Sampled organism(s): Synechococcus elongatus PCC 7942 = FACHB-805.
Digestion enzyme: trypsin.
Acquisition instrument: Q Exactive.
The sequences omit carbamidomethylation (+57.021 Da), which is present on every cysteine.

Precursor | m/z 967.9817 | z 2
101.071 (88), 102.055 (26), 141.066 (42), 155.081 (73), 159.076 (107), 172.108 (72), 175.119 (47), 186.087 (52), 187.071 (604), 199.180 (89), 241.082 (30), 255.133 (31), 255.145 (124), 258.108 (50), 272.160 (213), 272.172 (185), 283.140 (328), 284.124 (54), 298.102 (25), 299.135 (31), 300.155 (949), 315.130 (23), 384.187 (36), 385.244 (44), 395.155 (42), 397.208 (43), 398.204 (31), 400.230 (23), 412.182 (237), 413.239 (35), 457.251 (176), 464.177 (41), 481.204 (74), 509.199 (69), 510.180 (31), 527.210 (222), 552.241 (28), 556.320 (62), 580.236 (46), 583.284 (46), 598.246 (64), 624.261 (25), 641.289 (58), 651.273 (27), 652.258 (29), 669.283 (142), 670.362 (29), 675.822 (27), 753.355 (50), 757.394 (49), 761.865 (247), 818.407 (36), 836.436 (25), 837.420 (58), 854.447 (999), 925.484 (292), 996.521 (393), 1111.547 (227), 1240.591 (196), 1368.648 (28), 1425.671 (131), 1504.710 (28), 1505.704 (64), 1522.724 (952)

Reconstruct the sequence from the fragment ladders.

The precursor m/z of 967.9817 at charge 2+ translates to a neutral mass of 1933.949 Da.

Take water plus a proton (19.018) as the start and read the y series from the C-terminus:
y1 175.119: +156.101 = R
y2 272.172: +97.053 = P
y3 400.230: +128.058 = Q
y4 457.251: +57.021 = G
y5 556.320: +99.069 = V
y6 670.362: +114.042 = N
y7 757.394: +87.032 = S
y8 854.447: +97.053 = P
y9 925.484: +71.037 = A
y10 996.521: +71.037 = A
y11 1111.547: +115.026 = D
y12 1240.591: +129.044 = E
y13 1368.648: +128.057 = Q
y14 1425.671: +57.023 = G
y15 1522.724: +97.053 = P
What is left from the last y ion to MH+: 412.23 = an unassigned stretch

b series | from N-terminus | start H+ (1.007):
b ion 187.071: +186.064 = a gap, perhaps W, or A + D, or E + G
b ion 300.155: +113.084 = L/I
b ion 413.239: +113.084 = L/I

Together the steps give [gap 186.064]LLPGQEDAAPSNVGQPR, with each open stretch written as its mass. Read L as L or I.

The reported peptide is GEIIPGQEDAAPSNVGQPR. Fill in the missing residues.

- GE: calculated 186.064, observed 186.064
Peptide mass: 1933.949 Da (calculated).

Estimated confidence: very high
Fragment assignments:
y_1 +R 175.119
y_2 +P 272.172
y_3 +Q 400.230
y_4 +G 457.251
y_5 +V 556.320
y_6 +N 670.362
y_7 +S 757.394
y_8 +P 854.447
y_9 +A 925.484
y_10 +A 996.521
y_11 +D 1111.547
y_12 +E 1240.591
y_13 +Q 1368.648
y_14 +G 1425.671
y_15 +P 1522.724
y_15 2+ 761.865
y_16 2+ +I 818.407
b_2 +GE 187.071
b_3 +I 300.155
b_4 +I 413.239
y_2-NH3 255.145
y_8-H2O 836.436
y_8-NH3 837.420
y_13-H2O 2+ 675.822
y_15-H2O 1504.710
y_15-NH3 1505.704
y_15-NH3 2+ 753.355
a_2 159.076
a_3 272.160
a_4 385.244
int. PG 155.081
int. GQ 186.087
int. QE 258.108
int. PGQ 283.140
int. PSN 299.135
int. GQE 315.130
int. PSNV 398.204
int. PGQE 412.182
int. PGQED 527.210
int. PSNVGQ 583.284
int. PGQEDA 598.246
Imm-Q 101.071
Imm-E 102.055